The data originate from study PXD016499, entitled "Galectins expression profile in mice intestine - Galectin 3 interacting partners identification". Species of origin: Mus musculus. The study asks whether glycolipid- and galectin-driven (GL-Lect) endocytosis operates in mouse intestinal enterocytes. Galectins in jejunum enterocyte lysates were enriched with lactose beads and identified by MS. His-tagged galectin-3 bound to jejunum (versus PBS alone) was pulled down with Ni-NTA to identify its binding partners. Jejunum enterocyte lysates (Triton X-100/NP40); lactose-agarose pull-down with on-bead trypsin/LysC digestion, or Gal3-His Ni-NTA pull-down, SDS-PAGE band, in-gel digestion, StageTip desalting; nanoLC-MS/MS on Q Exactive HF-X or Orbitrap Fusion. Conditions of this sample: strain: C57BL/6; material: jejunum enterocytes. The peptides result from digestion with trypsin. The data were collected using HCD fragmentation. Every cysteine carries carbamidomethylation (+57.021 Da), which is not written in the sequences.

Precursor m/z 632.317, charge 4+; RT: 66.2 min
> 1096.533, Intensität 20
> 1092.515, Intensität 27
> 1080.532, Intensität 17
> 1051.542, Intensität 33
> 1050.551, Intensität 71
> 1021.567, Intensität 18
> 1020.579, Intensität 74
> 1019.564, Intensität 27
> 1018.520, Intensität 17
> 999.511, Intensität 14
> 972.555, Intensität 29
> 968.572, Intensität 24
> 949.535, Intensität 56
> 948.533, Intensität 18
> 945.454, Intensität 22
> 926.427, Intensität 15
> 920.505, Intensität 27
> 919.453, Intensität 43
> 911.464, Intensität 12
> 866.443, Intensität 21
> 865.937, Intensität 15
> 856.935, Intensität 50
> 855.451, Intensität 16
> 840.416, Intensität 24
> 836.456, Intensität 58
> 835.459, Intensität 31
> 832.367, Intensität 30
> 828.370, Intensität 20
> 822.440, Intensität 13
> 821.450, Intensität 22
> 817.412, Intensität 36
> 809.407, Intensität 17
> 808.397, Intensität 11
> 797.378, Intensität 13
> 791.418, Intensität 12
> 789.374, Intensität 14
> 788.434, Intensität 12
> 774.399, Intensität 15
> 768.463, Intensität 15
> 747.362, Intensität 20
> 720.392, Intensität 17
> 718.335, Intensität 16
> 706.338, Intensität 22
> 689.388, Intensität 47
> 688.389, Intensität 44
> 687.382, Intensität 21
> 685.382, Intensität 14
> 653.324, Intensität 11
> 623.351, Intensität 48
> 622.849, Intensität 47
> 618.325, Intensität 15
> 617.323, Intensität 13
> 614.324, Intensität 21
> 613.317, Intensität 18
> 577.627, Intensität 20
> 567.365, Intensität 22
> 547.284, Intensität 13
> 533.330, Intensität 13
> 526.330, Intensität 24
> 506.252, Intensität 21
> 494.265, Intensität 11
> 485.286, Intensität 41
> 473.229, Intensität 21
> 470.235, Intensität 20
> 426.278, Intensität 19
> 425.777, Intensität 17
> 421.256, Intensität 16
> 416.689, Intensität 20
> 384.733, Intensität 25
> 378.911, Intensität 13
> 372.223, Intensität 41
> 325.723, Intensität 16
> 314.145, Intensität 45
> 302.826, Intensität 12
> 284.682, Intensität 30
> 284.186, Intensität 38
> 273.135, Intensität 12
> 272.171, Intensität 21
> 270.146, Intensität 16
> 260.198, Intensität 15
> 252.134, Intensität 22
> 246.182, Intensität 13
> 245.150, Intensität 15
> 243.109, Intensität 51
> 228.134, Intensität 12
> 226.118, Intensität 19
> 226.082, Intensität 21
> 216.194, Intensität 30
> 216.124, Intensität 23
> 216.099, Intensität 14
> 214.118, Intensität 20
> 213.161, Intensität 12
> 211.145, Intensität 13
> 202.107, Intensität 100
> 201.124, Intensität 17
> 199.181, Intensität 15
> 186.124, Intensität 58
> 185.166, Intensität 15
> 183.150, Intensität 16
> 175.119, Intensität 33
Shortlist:
- GHHTDVANIFPATFVTAEM[+15.9949]VPQK | probable
Modified residues: oxidation on M19; Molecular formula: C113H172N30O34S; Explained intensity: 12%; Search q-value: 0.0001; Protein: Hephaestin (Heph, Q9Z0Z4); Residues: 317-339; Order not fixed by the main ion series: G1-A7, P11-F14, T16-A17, M19-V20, P21-K23
Ions assigned: y(8)+ at 919.453; y(3)+ at 372.223; b(8)+ at 832.367; b(10)+ at 1092.515; b(9)+ at 945.454; b(9)++ at 473.229; b(8)++ at 416.689; y(6)+ at 747.362; y(9)+ at 1018.520; y(8)-CH4SO+ at 855.451; b(7)+ at 718.335; y(5)+ at 618.325